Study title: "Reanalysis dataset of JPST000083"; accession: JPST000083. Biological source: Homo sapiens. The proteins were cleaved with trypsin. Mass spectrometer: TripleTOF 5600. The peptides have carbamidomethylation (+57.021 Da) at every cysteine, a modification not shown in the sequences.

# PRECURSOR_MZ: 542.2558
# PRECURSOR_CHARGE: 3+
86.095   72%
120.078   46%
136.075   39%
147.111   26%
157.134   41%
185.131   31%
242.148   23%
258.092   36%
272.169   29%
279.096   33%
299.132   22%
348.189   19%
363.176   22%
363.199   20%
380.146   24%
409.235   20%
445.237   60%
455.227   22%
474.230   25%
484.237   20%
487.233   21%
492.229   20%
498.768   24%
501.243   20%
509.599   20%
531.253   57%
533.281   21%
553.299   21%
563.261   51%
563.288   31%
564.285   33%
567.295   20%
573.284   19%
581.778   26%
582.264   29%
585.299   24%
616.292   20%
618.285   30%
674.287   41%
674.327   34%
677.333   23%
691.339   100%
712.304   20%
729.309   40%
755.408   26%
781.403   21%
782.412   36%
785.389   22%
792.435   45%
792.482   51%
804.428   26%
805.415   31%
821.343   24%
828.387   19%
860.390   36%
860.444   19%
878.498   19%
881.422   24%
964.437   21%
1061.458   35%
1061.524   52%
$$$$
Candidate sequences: {"AIYDTPCIQAESEK": "high, 99%"}
Modifications: only the fixed ones; Calculated monoisotopic mass: 1623.7450 Da; Mass error: +0.3 ppm; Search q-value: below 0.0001; Source protein: 26S proteasome non-ATPase regulatory subunit 12 (PSMD12, O00232); Location: 249-262; Observed mass: 1623.746 Da; Order not fixed by the main ion series: A1-I2, E11-E13
Annotated peaks: L/I immonium at 86.095, Y immonium at 136.075, y1 at 147.111, a2 at 157.134, b2 at 185.131, b3 at 348.189, int YDT at 380.146, y4 at 492.229, y9(2+) at 531.253, y5 at 563.261, y10(2+) at 581.778, y6-17 at 674.287, y6 at 691.339, y12-17(2+) at 712.304, b7 at 821.343, y8 at 964.437